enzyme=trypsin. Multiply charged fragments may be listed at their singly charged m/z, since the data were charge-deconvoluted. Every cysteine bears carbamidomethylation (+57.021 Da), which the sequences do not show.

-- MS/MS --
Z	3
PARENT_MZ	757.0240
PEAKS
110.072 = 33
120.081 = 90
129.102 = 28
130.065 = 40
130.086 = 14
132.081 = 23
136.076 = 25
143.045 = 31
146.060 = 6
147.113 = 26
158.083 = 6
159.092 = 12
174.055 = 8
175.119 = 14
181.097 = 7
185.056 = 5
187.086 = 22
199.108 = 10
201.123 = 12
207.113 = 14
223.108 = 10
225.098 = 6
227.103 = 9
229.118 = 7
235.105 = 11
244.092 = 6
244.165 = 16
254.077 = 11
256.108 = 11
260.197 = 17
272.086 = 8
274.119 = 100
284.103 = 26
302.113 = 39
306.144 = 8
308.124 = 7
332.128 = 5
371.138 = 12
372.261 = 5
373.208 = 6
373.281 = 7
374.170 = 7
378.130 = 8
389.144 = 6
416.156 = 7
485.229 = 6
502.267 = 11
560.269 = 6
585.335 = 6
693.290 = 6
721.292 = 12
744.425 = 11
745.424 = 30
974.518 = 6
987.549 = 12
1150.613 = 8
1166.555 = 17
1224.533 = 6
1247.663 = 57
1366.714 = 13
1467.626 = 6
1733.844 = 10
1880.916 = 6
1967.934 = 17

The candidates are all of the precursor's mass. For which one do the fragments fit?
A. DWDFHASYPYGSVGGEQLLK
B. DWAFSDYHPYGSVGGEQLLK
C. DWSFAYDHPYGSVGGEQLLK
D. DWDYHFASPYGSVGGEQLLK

Option: C; peptide: DWSFAYDHPYGSVGGEQLLK. How many b and y ions match? 9 for A, 9 for B, 12 for C and 9 for D.

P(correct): 99%
Peak annotations: H immonium = 110.072; F immonium = 120.081; y1-H2O = 129.102; y1-NH3 = 130.086; Y immonium = 136.076; y1 = 147.113; W immonium = 159.092; GGE internal = 244.092; y2 = 260.197; a2 = 274.119; b2-H2O = 284.103; b2 = 302.113; SFA internal = 306.144; YGS internal = 308.124; b3-H2O = 371.138; y3 = 373.281; b3 = 389.144; YDH internal = 416.156; y7 = 744.425; y10 = 987.549; y11 = 1150.613; y12 = 1247.663; y13-H2O = 1366.714; y16 = 1733.844; y17 = 1880.916; y18 = 1967.934